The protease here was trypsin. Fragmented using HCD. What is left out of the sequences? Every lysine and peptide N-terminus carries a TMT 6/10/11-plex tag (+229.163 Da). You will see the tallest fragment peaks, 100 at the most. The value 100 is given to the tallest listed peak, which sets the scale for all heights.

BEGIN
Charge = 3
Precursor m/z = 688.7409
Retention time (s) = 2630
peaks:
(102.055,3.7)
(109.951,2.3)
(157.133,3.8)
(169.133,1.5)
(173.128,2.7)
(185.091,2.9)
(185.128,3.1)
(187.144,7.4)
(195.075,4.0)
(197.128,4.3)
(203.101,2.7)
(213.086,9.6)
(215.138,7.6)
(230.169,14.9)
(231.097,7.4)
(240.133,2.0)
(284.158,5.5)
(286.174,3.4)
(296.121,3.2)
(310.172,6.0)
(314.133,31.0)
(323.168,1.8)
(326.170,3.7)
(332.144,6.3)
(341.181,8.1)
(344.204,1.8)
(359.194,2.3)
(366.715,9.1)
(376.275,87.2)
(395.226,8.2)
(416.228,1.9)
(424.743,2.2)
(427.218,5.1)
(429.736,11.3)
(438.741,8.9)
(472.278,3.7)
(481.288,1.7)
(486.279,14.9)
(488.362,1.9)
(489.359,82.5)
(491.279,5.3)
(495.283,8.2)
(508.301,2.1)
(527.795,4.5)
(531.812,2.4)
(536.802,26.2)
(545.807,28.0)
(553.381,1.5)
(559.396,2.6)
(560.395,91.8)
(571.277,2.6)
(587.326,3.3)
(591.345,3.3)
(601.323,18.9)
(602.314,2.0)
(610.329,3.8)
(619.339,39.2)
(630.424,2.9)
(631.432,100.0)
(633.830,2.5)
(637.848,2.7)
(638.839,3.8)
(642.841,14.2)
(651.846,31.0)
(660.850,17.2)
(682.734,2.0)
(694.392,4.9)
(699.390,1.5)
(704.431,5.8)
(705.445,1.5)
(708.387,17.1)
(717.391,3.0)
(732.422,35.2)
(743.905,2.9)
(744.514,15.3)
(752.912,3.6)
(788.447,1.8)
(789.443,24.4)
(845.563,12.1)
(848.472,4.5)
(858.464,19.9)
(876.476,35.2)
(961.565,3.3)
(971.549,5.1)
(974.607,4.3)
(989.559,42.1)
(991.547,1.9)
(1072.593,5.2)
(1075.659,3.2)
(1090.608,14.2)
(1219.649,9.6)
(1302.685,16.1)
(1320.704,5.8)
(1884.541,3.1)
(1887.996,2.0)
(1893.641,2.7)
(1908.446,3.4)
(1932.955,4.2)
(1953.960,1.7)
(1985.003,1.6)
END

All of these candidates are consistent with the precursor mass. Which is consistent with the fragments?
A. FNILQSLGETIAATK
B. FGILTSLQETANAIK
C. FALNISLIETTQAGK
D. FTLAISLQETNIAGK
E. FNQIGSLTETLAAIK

Option: E; peptide: FNQIGSLTETLAAIK.

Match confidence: high
Peak identities: [(102.055, "immonium E"), (157.133, "internal-LA-CO"), (185.128, "internal-LA"), (187.144, "internal-LT-CO"), (197.128, "internal-LT-H2O"), (203.101, "internal-TE-CO"), (213.086, "internal-TE-H2O"), (215.138, "internal-LT"), (230.169, "tag ion"), (231.097, "internal-TE"), (286.174, "internal-TLA"), (314.133, "internal-TET-H2O"), (332.144, "internal-TET"), (359.194, "internal-GSLT"), (376.275, "y1"), (489.359, "y2"), (491.279, "b2"), (560.395, "y3"), (591.345, "a3"), (601.323, "b3-H2O"), (602.314, "b3-NH3"), (619.339, "b3"), (631.432, "y4"), (682.734, "prec-H2O(3+)"), (704.431, "a4"), (732.422, "b4"), (744.514, "y5"), (789.443, "b5"), (845.563, "y6"), (858.464, "b6-H2O"), (876.476, "b6"), (961.565, "a7"), (971.549, "b7-H2O"), (974.607, "y7"), (989.559, "b7"), (1072.593, "b8-H2O"), (1075.659, "y8"), (1090.608, "b8"), (1219.649, "b9"), (1302.685, "b10-H2O"), (1320.704, "b10")]